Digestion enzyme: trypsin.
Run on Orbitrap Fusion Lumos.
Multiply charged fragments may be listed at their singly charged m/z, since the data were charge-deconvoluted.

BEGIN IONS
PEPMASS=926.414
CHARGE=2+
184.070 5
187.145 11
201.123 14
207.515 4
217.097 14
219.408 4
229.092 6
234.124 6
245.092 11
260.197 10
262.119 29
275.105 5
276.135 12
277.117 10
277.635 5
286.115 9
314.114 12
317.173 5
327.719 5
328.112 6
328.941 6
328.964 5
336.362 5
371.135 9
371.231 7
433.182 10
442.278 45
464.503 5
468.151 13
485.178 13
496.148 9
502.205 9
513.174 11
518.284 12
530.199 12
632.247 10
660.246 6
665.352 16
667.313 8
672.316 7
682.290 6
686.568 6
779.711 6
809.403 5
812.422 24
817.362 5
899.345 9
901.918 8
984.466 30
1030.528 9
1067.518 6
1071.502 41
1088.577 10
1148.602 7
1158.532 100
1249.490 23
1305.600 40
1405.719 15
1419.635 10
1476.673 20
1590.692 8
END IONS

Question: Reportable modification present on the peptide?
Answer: No, none.

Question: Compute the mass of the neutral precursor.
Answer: A neutral mass of 1850.813 Da follows from (m/z − 1.00728) × 2.

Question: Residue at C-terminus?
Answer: K = lysine.

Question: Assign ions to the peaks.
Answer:
  229.09 internal NN
  234.12 a2
  245.09 b2-NH3
  260.20 y2
  262.12 b2
  277.12 internal FE
  286.12 internal NNG
  371.23 y3-H2O
  433.18 b4
  518.28 y4
  530.20 b5-NH3
  665.35 y5
  812.42 y6
  984.47 y8
  1071.50 y9
  1158.53 y10
  1305.60 y11
  1419.64 y12
  1476.67 y13
  1590.69 y14

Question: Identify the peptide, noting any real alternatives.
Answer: {"FNNGNFSSGDFFEEIK": "very strong, 99%"}

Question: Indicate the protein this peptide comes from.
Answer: DNA damage-binding protein CMR1 (CMR1, Q12510), residues 141 to 156.

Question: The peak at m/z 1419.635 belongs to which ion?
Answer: The peak at m/z 1419.635 comes from y12, that is, the last 12 residues (NFSSGDFFEEIK), charge 1+.